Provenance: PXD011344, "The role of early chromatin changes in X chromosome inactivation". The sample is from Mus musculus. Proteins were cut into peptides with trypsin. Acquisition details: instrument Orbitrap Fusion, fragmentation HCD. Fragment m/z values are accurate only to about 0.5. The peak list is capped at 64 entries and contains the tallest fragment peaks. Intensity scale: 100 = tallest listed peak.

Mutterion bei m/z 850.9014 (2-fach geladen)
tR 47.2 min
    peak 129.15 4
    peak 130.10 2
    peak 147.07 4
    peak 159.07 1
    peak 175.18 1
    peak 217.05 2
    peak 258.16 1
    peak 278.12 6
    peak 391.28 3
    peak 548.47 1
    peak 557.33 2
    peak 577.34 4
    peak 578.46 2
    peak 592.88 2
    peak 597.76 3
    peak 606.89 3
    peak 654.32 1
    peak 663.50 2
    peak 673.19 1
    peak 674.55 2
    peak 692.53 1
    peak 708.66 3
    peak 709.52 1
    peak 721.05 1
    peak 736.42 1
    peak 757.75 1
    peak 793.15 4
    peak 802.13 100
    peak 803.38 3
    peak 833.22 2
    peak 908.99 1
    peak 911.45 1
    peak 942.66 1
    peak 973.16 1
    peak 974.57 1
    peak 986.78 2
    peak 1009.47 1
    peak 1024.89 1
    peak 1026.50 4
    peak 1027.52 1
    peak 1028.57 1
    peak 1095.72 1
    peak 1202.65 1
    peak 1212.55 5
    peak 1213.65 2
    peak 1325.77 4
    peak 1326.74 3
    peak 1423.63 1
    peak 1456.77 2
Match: VGSFNCLFFFFNMK
Match confidence: 0.90
Modified residues: none; Share of listed intensity explained: 8%; Backbone bonds with an ion: 4 of 13; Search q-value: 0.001
Peaks accounted for: {"y1+": 147.07, "y2+": 278.12, "b4+": 391.28, "y6+": 833.22, "b12+": 1423.63}